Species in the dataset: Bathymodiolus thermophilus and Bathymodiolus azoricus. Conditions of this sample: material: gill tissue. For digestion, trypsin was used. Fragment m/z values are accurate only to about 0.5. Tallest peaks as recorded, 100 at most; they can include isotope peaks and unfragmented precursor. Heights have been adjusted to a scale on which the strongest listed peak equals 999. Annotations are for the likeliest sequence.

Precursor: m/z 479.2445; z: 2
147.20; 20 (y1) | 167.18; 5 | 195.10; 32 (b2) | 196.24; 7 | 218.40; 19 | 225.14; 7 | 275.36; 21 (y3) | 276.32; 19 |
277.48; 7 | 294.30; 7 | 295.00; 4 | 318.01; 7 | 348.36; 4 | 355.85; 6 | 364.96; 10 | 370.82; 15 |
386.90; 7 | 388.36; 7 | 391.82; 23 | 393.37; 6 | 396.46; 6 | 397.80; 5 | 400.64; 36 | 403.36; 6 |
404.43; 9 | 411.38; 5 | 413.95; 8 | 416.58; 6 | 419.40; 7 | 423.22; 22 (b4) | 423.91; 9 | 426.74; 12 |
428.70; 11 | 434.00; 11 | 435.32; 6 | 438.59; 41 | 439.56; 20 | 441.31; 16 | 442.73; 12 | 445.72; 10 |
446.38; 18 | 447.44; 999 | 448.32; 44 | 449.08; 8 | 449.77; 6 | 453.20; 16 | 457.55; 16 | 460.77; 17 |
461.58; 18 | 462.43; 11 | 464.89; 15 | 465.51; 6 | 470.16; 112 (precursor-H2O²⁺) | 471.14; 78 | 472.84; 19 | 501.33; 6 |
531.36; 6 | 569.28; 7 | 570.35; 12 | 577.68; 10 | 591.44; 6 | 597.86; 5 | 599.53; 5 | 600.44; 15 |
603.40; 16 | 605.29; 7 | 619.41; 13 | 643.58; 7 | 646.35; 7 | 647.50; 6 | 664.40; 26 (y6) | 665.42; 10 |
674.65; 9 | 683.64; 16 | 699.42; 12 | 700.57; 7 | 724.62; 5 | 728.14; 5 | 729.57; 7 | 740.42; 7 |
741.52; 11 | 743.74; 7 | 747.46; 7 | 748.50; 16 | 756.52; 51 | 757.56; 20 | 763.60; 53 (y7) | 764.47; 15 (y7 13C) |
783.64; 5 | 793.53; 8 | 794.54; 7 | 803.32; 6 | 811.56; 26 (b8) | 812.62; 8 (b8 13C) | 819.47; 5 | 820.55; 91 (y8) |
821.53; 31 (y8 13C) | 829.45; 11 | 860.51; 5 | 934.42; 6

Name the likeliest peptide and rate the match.
HGVEM[+15.9949]IGAK, 0.99

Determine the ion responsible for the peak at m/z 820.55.
It is y8 at m/z 820.55: the last 8 residues (GVEMIGAK), charge 1+.

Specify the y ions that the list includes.
y1, y3, y6, y7 and y8.